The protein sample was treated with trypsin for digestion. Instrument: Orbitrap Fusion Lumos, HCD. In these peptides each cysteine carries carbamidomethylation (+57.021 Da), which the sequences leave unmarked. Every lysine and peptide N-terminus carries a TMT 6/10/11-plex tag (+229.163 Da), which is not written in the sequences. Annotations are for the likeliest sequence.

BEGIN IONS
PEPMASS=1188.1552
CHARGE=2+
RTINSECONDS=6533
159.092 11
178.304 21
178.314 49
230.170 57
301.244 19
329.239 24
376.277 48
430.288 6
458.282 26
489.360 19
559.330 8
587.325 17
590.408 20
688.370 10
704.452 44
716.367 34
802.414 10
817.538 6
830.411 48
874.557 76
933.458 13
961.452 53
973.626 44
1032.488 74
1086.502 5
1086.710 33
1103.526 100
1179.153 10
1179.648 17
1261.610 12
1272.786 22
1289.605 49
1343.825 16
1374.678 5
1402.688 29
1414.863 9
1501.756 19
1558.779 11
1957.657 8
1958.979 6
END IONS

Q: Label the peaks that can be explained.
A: 376.277 = y1 +K, 489.360 = y2 +L, 590.408 = y3 +T, 704.452 = y4 +N, 817.538 = y5 +I, 874.557 = y6 +G, 973.626 = y7 +V, 1086.710 = y8 +L, 1272.786 = y9 +W, 1343.825 = y10 +A, 1414.863 = y11 +A, 329.239 = b1 +V, 458.282 = b2 +E, 587.325 = b3 +E, 716.367 = b4 +E, 830.411 = b5 +N, 961.452 = b6 +M, 1032.488 = b7 +A, 1103.526 = b8 +A, 1289.605 = b9 +W, 1402.688 = b10 +L, 1501.756 = b11 +V, 1558.779 = b12 +G, 1086.502 = b8-NH3, 301.244 = a1, 430.288 = a2, 559.330 = a3, 688.370 = a4, 802.414 = a5, 933.458 = a6, 1261.610 = a9, 1179.153 = parent-H2O++, 1179.648 = parent-NH3++, 159.092 = imm(W), 230.170 = intact tag

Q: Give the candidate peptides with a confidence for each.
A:
#1 VEEENMAAWLVGINTLK (prob. 0.99)

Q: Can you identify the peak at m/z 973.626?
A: The ion observed at m/z 973.626 is y7. It represents the last 7 residues (VGINTLK), charge 1+.